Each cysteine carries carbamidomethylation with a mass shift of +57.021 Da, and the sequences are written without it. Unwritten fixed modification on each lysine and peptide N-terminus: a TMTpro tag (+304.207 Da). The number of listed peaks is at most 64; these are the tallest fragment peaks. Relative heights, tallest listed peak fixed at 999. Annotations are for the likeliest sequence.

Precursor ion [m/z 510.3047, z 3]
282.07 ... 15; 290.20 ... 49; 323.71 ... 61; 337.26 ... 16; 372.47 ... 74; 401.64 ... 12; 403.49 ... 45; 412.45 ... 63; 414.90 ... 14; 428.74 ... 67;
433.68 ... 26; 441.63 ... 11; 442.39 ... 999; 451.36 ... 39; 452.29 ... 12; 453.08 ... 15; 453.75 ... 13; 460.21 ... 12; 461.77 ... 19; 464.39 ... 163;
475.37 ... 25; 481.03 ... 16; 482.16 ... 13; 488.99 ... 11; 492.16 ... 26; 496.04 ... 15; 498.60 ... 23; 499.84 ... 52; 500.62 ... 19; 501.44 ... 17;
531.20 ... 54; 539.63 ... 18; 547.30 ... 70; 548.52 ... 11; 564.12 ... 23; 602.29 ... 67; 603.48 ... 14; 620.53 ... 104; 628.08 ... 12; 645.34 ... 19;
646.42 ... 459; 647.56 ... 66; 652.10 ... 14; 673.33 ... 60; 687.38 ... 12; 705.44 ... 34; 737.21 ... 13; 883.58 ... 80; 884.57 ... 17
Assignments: y2 = 290.20, y4 = 531.20, y5 = 602.29, y6 = 673.33, y8 = 883.58, y8(2+) = 442.39, b2 = 547.30, b3 = 646.42, b5(2+) = 428.74, b6(2+) = 464.39, b7(2+) = 499.84, b9(2+) = 620.53, y5 iso1 = 603.48, b3 iso1 = 647.56, y8 iso1 = 884.57
Best match: ELVPIAAQLDR
Probability correct: 0.99
Modified residues: only the fixed ones
Theoretical neutral mass: 1527.8945 Da
Precursor mass error: -1.5 ppm
Intensity explained: 75%
Backbone bonds with an ion: 6 of 10
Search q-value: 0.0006
Protein match: Short-chain specific acyl-CoA dehydrogenase, mitochondrial (Acads, Q07417)
Species: Mus musculus
Precursor neutral mass: 1527.892 Da
Order not fixed by the main ion series: E1-L2, P4-I5, Q8-L9, D10-R11

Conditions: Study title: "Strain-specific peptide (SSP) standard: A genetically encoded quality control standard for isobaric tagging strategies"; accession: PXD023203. Species of origin: Mus musculus. Conditions of this sample: material: liver; mixed channels: liver from 8 mouse strains (129S1/SvImJ, A/J, C57BL/6J, CAST/EiJ, NOD/ShiLtJ, NZO/HlLtJ, PWK/PhJ, WSB/EiJ). Digestion was done with trypsin. Instrument = Orbitrap Eclipse; fragmentation = CID. Fragment m/z values are accurate only to about 0.5.